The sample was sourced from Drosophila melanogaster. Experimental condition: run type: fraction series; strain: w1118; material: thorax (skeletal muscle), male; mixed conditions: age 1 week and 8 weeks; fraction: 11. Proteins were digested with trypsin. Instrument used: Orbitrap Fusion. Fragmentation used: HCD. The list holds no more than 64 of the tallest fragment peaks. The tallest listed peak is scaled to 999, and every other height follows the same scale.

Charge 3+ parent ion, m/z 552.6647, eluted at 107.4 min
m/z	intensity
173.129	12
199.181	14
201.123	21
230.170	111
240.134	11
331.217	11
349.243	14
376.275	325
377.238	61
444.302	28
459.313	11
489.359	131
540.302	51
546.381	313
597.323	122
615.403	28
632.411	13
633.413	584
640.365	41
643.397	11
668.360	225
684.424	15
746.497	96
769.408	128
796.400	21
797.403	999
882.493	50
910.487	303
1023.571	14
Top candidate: (+229.16)-FYGAEIISGLK(+229.16) (prob. 0.99)
Mods: a TMT 6/10/11-plex tag on the N-terminus and a TMT 6/10/11-plex tag on K11
Formula: C73[13C]8H128N14[15N]2O20
Precursor mass error: +1.4 ppm
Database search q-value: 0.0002
Protein: Putative protein kinase C delta type homolog (Pkcdelta, P83099)
Residues: 446-456
Interpreted peaks:
173.129	12	internal-IS-CO
199.181	14	n/a
201.123	21	internal-IS
230.170	111	whole tag
240.134	11	n/a
331.217	11	n/a
349.243	14	a1+
376.275	325	y1+
377.238	61	b1+
444.302	28	n/a
459.313	11	n/a
489.359	131	y2+
540.302	51	b2+
546.381	313	y3+
597.323	122	b3+
615.403	28	y4-H2O+
632.411	13	n/a
633.413	584	y4+
640.365	41	a4+
643.397	11	n/a
668.360	225	b4+
684.424	15	n/a
746.497	96	y5+
769.408	128	a5+
796.400	21	n/a
797.403	999	b5+
882.493	50	a6+
910.487	303	b6+
1023.571	14	b7+